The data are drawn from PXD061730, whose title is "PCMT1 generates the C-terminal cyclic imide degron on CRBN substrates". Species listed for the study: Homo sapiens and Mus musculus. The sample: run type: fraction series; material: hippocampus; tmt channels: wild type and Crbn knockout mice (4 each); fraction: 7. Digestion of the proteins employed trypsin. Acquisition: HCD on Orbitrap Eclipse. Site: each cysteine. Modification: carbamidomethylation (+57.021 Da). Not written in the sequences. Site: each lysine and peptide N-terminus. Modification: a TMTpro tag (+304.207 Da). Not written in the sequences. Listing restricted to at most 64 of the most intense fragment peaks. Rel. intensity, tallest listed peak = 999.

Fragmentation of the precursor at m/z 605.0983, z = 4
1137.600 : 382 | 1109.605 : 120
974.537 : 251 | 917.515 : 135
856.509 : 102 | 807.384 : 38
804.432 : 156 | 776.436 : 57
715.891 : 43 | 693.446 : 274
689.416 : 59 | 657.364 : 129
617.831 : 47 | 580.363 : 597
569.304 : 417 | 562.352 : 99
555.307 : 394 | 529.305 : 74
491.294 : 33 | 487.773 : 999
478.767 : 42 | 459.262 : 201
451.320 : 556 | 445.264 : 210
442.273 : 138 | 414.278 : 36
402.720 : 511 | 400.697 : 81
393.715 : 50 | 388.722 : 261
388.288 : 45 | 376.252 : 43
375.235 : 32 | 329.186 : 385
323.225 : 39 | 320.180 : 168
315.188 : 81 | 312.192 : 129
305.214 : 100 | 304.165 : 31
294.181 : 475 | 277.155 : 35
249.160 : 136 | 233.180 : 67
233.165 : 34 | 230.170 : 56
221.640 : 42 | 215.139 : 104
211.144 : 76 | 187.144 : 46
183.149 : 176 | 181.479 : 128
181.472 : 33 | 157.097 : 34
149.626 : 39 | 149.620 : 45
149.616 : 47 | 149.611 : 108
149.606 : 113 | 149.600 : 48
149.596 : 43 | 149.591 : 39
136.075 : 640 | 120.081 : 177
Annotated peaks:
120.081: imm F
136.075: imm Y
183.149: int PI-CO
187.144: int IT-CO
211.144: int PI
215.139: int IT
221.640: b1(2+)
249.160: int LY-CO
277.155: int LY
294.181: int PIT-H2O
305.214: tag ion
312.192: int PIT
320.180: b3-H2O(2+)
329.186: b3(2+)
393.715: b4-H2O(2+)
402.720: b4(2+)
414.278: a1
442.273: b1
451.320: y1
459.262: b5(2+)
478.767: b6-H2O(2+)
487.773: b6(2+)
529.305: b2
562.352: y2-H2O
569.304: b7(2+)
580.363: y2
617.831: b8(2+)
657.364: b3
693.446: y3
715.891: b10-H2O(2+)
776.436: a4
804.432: b4
856.509: y4
917.515: b5
974.537: b6
1109.605: a7
1137.600: b7
Sequence: HSQFIGYPITLYLEK
Confidence in the match: tentative
Alternative assignments: HSQFLGYPITLYLEK (tentative)
The sequence fits with Ile and with Leu.
Measured neutral mass: 2416.364 Da